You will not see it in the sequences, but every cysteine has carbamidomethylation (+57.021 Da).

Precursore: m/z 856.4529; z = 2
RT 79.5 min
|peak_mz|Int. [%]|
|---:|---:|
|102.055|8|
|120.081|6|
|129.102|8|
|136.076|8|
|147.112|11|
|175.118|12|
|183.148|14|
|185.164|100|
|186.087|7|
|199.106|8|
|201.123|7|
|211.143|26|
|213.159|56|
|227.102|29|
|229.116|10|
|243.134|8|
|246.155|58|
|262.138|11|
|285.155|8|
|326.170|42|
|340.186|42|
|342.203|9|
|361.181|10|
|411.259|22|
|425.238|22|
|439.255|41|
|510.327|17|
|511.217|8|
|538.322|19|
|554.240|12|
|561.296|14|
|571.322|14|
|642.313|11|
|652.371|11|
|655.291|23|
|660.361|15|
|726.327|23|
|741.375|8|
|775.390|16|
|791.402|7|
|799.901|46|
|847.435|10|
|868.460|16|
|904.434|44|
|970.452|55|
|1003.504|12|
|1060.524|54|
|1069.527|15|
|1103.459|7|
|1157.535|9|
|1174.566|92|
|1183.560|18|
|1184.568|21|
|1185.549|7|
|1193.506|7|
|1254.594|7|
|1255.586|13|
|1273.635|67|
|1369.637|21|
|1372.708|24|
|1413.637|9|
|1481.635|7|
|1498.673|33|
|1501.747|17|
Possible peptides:
1. LPEVVNGVEDVTVDAR [fairly confident]
PTMs: none
Formula: C73H122N20O27
Theoretical neutral mass: 1710.8788 Da
Backbone bonds with an ion: 14 of 15
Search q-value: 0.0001
Observed mass: 1710.891 Da
Residues the ladder does not order: T12-V13
Peak identities: Imm-E 102.055 | y1 175.118 | a2 183.148 | internal PE-28 199.106 | internal VT 201.123 | b2 211.143 | internal PE 227.102 | internal EV 229.116 | y2 246.155 | internal PEV 326.170 | b3 340.186 | y3 361.181 | a4 411.259 | internal PEVV 425.238 | b4 439.255 | a5 510.327 | b5 538.322 | y5 561.296 | y6 660.361 | y7 775.390 | y15^2 799.901 | precursor-18^2 847.435 | y8 904.434 | y9 1003.504 | y10 1060.524 | y11-17 1157.535 | y11 1174.566 | y12 1273.635 | y13 1372.708 | y14 1501.747
Probable second peptide in the scan: VIENANVIMATYEDK, charge 2, m/z 855.42; its peaks: y1 147.112 | b2 213.159 | y2 262.138 | b3 342.203 | y4 554.240 | y5 655.291 | y6 726.327 | y8 970.452 | y10 1183.560 | y11 1254.594

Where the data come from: Sample species: Marchantia polymorpha. Conditions of this sample: run type: fraction series; material: thallus with rhizoids; pooled conditions: Tak-1, Tak-2, Mpfer-1, Mpmri-1; extract: strong cation exchange fractionation; fraction: SCX fraction 5. Proteins were proteolysed with trypsin. Fragmentation: HCD; instrument: Q Exactive Plus.